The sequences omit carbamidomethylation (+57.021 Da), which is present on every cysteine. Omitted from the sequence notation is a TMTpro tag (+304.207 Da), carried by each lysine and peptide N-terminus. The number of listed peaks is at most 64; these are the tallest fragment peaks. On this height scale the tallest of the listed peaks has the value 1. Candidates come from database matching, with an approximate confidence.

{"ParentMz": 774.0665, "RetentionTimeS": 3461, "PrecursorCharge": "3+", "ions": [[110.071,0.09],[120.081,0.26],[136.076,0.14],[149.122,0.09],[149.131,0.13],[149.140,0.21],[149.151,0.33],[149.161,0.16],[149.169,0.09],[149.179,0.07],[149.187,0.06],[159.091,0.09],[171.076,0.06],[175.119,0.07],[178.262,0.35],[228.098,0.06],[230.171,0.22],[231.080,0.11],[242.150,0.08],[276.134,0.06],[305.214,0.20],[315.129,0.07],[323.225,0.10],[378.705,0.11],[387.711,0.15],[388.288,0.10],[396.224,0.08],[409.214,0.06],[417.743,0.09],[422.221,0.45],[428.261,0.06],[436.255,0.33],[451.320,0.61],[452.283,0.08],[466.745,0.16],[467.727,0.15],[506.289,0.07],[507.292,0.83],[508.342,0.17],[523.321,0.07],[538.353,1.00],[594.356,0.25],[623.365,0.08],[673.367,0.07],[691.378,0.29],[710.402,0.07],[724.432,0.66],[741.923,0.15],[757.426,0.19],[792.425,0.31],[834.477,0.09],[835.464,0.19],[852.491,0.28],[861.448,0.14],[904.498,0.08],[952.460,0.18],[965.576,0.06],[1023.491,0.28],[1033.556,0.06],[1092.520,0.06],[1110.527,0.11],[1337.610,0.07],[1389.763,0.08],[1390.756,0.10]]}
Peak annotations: imm(W) 159.091; internal LQ 242.150; cleaved tag 305.214; y4-H2O(2+) 417.743; b1 436.255; y1 451.320; b2 507.292; y2 538.353; b4-H2O 673.367; b4 691.378; y3 724.432; b5 792.425; y4-H2O 834.477; y4-NH3 835.464; y4 852.491; b6 952.460; y5 965.576; b7 1023.491; b8-H2O 1092.520; b8 1110.527; b11-H2O 1337.610
Candidates, best first:
1) MAPSTCASTGSLQWSK - 0.99
Modified residues: only the fixed ones; Molecular formula: C87[13C]14H164N22[15N]4O31S2; Calculated mass: 2319.1848 Da; Intensity explained: 51%; Bonds covered: 12 of 15; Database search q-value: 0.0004; Source protein: Disintegrin and metalloproteinase domain-containing protein 10 (Adam10, O35598); Protein positions: 603-618; Protein's organism: Mus musculus; Observed mass: 2319.178 Da; Order not shown by the fragments: P3-S4, T9-S11

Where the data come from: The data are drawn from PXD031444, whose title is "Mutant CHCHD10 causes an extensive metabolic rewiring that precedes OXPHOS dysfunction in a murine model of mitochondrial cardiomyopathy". Source species: Mus musculus. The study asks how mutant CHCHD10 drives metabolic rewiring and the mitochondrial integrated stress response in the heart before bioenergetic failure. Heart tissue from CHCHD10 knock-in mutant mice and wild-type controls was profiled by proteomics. Digested with trypsin. The instrument was Orbitrap Fusion Lumos, and the fragmentation method was HCD.